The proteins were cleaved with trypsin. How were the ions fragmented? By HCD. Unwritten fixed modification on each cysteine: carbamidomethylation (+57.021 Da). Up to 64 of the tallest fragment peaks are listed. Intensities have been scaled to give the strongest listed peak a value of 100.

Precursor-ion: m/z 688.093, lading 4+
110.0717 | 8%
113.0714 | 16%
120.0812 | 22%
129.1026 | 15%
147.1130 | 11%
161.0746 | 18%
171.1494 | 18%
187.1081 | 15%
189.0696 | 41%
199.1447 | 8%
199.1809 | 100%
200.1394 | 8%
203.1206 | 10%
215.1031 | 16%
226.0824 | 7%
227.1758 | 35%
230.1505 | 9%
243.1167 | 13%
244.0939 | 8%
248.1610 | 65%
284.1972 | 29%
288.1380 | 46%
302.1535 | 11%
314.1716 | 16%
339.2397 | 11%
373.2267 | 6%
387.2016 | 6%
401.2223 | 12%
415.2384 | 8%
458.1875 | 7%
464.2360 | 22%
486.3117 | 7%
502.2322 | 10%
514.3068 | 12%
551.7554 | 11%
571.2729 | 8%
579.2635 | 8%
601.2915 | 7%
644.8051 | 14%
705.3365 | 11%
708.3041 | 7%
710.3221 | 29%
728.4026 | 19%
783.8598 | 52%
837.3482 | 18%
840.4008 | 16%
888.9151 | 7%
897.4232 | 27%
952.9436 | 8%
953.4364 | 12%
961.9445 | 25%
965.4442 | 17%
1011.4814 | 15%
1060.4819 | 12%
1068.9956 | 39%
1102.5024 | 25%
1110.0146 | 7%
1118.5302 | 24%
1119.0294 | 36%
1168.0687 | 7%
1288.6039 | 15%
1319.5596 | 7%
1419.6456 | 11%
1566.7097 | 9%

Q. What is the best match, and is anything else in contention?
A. LLGMVVDVENLFMSVHKEEDTDTK
Conf.: firm, 99%

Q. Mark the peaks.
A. 110.07 is imm(H); 120.08 is imm(F); 129.10 is y1-H2O; 147.11 is y1; 161.07 is internal-GM-CO; 171.15 is internal-VV-CO; 187.11 is internal-SV; 189.07 is internal-GM; 199.14 is internal-VV; 199.18 is a2; 215.10 is internal-VD; 226.08 is internal-EN-H2O; 227.18 is b2; 230.15 is y2-H2O; 244.09 is internal-EN; 248.16 is y2; 284.20 is b3; 288.14 is internal-GMV; 302.15 is internal-LGM; 314.17 is internal-VVD; 401.22 is internal-LGMV; 415.24 is b4; 458.19 is internal-DVEN; 464.24 is y4; 486.31 is a5; 514.31 is b5; 551.76 is y9^2+; 579.26 is y5; 601.29 is y10^2+; 644.81 is y11^2+; 708.30 is y6; 710.32 is y12^2+; 728.40 is b7; 783.86 is y13^2+; 837.35 is y7; 840.40 is y14^2+; 888.92 is y15-NH3^2+; 897.42 is y15^2+; 952.94 is y16-H2O^2+; 953.44 is y16-NH3^2+; 961.94 is y16^2+; 965.44 is y8; 1011.48 is y17^2+; 1060.48 is y18-NH3^2+; 1069.00 is y18^2+; 1102.50 is y9; 1110.01 is y19-NH3^2+; 1118.53 is y19^2+; 1119.03 is y19^2+ isotope; 1168.07 is y20^2+; 1288.60 is y11; 1419.65 is y12; 1566.71 is y13

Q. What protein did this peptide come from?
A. Histone acetyltransferase KAT2A (KAT2A, Q92830), residues 172 to 195.

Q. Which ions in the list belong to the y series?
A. y1, y2, y4, y5, y6, y7, y8, y9, y10, y11, y12, y13, y14, y15, y16, y17, y18, y19 and y20.

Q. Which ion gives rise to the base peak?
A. m/z 199.1809 corresponds to a2, i.e. the first 2 residues (LL), charge 1+, minus CO.

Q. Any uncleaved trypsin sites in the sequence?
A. n = 1; after K17.